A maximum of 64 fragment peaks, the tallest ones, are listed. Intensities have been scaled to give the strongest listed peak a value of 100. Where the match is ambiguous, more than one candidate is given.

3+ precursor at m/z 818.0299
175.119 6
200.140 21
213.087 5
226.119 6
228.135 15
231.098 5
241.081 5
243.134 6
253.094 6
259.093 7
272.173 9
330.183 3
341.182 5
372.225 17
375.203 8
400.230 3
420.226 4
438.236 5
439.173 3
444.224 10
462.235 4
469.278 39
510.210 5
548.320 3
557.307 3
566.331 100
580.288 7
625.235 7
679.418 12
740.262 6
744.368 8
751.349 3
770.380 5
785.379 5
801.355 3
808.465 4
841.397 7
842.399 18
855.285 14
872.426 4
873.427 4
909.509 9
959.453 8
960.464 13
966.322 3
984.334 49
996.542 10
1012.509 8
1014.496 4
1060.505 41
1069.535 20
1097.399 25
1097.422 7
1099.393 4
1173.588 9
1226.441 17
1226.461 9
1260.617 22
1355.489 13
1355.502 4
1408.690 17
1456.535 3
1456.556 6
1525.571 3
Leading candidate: HDWADDDELEETSTELPPPQK
Assignment confidence: 0.99
Alternatives: none found
Formula: C105H154N26O42; Calculated monoisotopic mass: 2451.0714 Da; Share of listed intensity explained: 49%; Bonds covered: 17 of 20; Protein match: Eukaryotic translation initiation factor 3 subunit G (TIF35, A0A8S8ZI07); Protein positions: 8-28
Matched peaks:
213.087 internal ET-H2O
226.119 internal PQ
231.098 internal ET
241.081 internal EE-H2O
243.134 internal EL
253.094 b2+
259.093 internal EE
372.225 y3+
420.226 internal PPPQ
439.173 b3+
469.278 y4+
510.210 b4+
566.331 y5+
625.235 b5+
679.418 y6+
740.262 b6+
808.465 y7+
855.285 b7+
909.509 y8+
966.322 b8-H2O+
984.334 b8+
996.542 y9+
1097.422 b9+
1226.461 b10+
1355.502 b11+
1456.556 b12+
1525.571 b13-H2O+

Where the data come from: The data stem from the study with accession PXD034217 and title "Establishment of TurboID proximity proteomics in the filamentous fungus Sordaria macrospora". Source species: Sordaria macrospora. Mycelium ground in liquid nitrogen, lysed, SDS-denatured; biotinylated proteins enriched on Strep-Tactin Sepharose, short SDS-PAGE, in-gel trypsin digest, C18 StageTips; nanoLC C18 50 cm, Q Exactive HF, HCD, label-free quantification (MaxQuant). Enzyme: trypsin. Source instrument: Q Exactive HF. Fragments with a clear isotope pattern were recalculated as singly charged ions.